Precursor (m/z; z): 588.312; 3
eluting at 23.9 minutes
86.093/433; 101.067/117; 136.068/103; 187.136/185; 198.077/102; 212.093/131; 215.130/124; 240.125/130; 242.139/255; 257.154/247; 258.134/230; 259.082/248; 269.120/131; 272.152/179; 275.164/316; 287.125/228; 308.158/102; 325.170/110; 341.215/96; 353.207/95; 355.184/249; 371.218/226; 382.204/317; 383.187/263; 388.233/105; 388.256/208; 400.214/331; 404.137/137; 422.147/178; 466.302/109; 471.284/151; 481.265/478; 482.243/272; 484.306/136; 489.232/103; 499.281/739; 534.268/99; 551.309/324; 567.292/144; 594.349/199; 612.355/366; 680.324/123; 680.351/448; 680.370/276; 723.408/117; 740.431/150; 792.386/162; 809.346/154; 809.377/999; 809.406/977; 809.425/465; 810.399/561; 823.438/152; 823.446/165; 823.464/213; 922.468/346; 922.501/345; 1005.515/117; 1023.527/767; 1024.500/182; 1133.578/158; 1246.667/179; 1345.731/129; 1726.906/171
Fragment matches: 388.26 is y3, 551.31 is y4, 680.37 is y5, 809.41 is y6, 922.50 is y7, 1023.53 is y8, 400.21 is b4, 499.28 is b5, 740.43 is b7, 792.39 is y6-17, 1005.52 is y8-18, 1133.58 is y9-18, 567.29 is y9-18^2, 1246.67 is y10-18, 1345.73 is y11-18, 809.43 is y14-17^2, 269.12 is b3-18, 382.20 is b4-18, 383.19 is b4-17, 723.41 is b7-17, 823.46 is b8-18
Call: QGTLVLQTIEEYLQK
Posterior probability: 90%
Next best: -
Calculated monoisotopic mass: 1761.9513 Da
Bond coverage: 8 of 14
Residues the ladder does not order: Q1-L4, L6-Q7, L13-K15

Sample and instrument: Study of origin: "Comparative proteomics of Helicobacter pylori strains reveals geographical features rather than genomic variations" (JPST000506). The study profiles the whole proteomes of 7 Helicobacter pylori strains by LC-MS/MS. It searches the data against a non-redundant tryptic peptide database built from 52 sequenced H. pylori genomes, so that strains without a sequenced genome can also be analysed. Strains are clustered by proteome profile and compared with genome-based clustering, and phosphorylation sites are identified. Enzyme used for proteolysis: trypsin.